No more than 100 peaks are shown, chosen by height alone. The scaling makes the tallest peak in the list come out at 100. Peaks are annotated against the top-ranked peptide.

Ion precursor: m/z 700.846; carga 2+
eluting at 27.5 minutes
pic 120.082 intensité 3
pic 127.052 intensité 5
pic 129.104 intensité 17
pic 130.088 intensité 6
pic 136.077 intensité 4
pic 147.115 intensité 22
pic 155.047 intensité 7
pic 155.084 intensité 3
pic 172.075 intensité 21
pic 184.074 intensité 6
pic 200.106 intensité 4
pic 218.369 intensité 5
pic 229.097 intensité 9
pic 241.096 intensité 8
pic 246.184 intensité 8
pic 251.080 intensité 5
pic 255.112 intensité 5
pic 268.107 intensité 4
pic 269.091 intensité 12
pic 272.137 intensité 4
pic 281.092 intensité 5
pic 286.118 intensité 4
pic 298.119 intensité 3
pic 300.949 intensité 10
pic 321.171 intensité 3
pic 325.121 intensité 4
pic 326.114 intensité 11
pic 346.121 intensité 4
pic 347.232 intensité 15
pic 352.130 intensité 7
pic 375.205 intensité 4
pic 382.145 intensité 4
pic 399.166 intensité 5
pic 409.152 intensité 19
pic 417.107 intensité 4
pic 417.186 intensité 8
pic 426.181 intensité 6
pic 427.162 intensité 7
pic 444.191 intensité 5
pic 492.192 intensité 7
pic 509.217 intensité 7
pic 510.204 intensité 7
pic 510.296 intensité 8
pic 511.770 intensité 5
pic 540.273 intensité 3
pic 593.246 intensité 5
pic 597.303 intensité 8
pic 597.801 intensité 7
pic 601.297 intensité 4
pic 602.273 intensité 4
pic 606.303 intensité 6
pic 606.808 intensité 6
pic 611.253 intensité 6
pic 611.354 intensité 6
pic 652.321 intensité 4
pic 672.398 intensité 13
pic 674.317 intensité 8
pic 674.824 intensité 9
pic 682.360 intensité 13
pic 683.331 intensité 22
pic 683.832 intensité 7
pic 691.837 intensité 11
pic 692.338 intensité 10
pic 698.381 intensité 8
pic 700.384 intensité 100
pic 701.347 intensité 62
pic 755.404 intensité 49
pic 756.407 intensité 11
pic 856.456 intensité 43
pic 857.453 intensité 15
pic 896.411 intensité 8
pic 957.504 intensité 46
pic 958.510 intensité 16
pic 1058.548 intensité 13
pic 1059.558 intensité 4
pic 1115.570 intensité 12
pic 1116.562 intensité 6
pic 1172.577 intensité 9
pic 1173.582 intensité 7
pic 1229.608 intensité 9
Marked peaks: 147.115 [y1 +K]; 246.184 [y2 +V]; 347.232 [y3 +T]; 510.296 [y4 +Y]; 611.354 [y5 +T]; 698.381 [y6 +S]; 755.404 [y7 +G]; 856.456 [y8 +T]; 957.504 [y9 +T]; 1058.548 [y10 +T]; 1115.570 [y11 +G]; 1172.577 [y12 +G]; 1229.608 [y13 +G]; 172.075 [b2 +GN]; 229.097 [b3 +G]; 286.118 [b4 +G]; 444.191 [b6 +GT]; 129.104 [y1-H2O]; 130.088 [y1-NH3]; 606.303 [y13-H2O^2]; 606.808 [y13-NH3^2]; 155.047 [b2-NH3]; 268.107 [b4-H2O]; 269.091 [b4-NH3]; 326.114 [b5-NH3]; 426.181 [b6-H2O]; 427.162 [b6-NH3]; 691.837 [precursor-H2O^2]; 136.077 [immonium Y]; 692.338 [precursor-H2O^2 M+1]; 756.407 [y7 M+1]; 857.453 [y8 M+1]; 958.510 [y9 M+1]; 1059.558 [y10 M+1]; 1173.582 [y12 M+1]
Peptide call: GNGGGTTTGSTYTVK
Reliability: 0.99
Theoretical neutral mass: 1399.6579 Da | Matched intensity: 50% | Cleavages seen: 13 of 14 | Protein match: Peptidoglycan hydrolase (RAK27_15350, A0AAW9KA68)

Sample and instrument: Sample conditions: material: bacterial cells; medium: meat simulation medium; time: exponential growth phase. Enzymatic digestion was performed using trypsin. The mass spectrometer used was Q Exactive HF-X, with HCD as the fragmentation method.